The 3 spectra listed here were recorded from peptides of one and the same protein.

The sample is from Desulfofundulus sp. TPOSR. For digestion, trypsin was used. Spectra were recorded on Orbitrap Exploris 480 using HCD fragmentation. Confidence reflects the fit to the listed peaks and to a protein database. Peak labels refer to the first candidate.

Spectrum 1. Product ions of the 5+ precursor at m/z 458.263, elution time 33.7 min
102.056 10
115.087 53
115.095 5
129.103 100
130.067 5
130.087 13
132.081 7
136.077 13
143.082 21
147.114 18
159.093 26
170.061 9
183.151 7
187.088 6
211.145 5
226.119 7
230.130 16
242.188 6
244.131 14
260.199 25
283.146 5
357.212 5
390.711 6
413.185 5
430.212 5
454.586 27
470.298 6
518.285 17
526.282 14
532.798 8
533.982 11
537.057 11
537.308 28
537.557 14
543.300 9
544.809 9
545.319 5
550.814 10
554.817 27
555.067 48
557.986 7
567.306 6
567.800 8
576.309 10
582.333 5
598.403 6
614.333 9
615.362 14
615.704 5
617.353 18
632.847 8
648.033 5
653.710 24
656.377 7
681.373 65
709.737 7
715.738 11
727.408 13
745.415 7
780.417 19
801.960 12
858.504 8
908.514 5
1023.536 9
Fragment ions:
* 147.114 = y(1)
* 260.199 = y(2)
* 518.285 = y(4)
* 617.353 = y(5)
* 780.417 = y(6)
* 390.711 = y(6)++
* 908.514 = y(7)
* 1023.536 = y(8)
* 576.309 = y(9)++
* 632.847 = y(10)++
* 681.373 = y(11)++
* 454.586 = y(11)+++
* 745.415 = y(12)++
* 801.960 = y(13)++
* 858.504 = y(14)++
* 615.362 = y(15)+++
* 653.710 = y(16)+++
* 715.738 = y(17)+++
* 143.082 = b(2)
* 129.103 = y(1)-H2O
* 130.087 = y(1)-NH3
* 242.188 = y(2)-H2O
* 567.306 = y(9)-H2O++
* 115.087 = a(2)
* 183.151 = PI-CO internal
* 211.145 = PI internal
* 244.131 = DK internal
* 357.212 = DKI internal
* 430.212 = WDK internal
* 470.298 = DKIL internal
* 102.056 = Imm-E
* 136.077 = Imm-Y
* 159.093 = Imm-W
Best candidate: AAWDKILKPIQDKYVEELK (99%)

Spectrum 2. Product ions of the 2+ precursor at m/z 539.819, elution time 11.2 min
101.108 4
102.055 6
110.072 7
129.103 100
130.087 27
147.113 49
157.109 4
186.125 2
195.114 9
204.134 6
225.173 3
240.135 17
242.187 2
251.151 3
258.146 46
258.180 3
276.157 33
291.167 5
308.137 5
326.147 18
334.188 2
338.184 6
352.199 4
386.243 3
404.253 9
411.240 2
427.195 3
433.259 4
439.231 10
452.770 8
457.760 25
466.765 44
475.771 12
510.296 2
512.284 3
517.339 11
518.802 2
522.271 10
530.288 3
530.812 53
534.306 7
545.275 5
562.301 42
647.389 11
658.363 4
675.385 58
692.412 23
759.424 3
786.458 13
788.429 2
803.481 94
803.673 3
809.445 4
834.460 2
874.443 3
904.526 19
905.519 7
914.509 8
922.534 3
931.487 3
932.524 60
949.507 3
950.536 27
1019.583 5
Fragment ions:
* 147.113 = y(1)
* 276.157 = y(2)
* 404.253 = y(3)
* 517.339 = y(4)
* 809.445 = y(6)
* 922.534 = y(7)
* 433.259 = b(3)
* 562.301 = b(4)
* 675.385 = b(5)
* 803.481 = b(6)
* 932.524 = b(7)
* 466.765 = b(7)++
* 129.103 = y(1)-H2O
* 130.087 = y(1)-NH3
* 258.146 = y(2)-H2O
* 386.243 = y(3)-H2O
* 904.526 = y(7)-H2O
* 545.275 = b(4)-NH3
* 658.363 = b(5)-NH3
* 786.458 = b(6)-NH3
* 914.509 = b(7)-H2O
* 457.760 = b(7)-H2O++
* 534.306 = a(4)
* 647.389 = a(5)
* 530.812 = precursor-H2O++
* 242.187 = LK internal
* 101.108 = Imm-K
* 102.055 = Imm-E
Best candidate: RLYELKEK (99%)

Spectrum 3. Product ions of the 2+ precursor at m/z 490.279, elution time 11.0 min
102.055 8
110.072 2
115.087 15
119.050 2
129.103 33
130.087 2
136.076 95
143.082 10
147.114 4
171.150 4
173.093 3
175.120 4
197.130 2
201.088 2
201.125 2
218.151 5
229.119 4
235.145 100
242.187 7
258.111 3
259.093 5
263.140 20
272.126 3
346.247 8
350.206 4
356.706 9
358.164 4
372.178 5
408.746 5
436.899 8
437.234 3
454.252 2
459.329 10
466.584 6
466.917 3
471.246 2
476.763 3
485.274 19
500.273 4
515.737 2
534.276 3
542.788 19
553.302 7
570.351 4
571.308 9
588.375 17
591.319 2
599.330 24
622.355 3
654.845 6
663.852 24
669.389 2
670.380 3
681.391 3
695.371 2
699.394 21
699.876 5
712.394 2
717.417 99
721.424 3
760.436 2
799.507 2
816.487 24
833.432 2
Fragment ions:
* 147.114 = y(1)
* 218.151 = y(2)
* 346.247 = y(3)
* 459.329 = y(4)
* 588.375 = y(5)
* 717.417 = y(6)
* 816.487 = y(7)
* 408.746 = y(7)++
* 263.140 = b(2)
* 129.103 = y(1)-H2O
* 130.087 = y(1)-NH3
* 201.125 = y(2)-NH3
* 350.206 = y(6)-H2O++
* 235.145 = a(2)
* 229.119 = VE internal
* 242.187 = LK internal
* 259.093 = EE internal
* 358.164 = VEE internal
* 372.178 = EEL internal
* 471.246 = VEEL internal
* 500.273 = EELK internal
* 102.055 = Imm-E
* 136.076 = Imm-Y
Best candidate: YVEELKAK (99%)

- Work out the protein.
  TRAP-type C4-dicarboxylate transport system, substrate-binding protein (SAMN02745219_00230, A0A1M6APT6, Desulfofundulus thermosubterraneus).

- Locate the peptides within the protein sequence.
  AAWDKILKPIQDKYVEELK (311-329), YVEELKAK (324-331), RLYELKEK (341-348).

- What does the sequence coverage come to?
  The coverage comes to 29 of 352 residues, or 8%.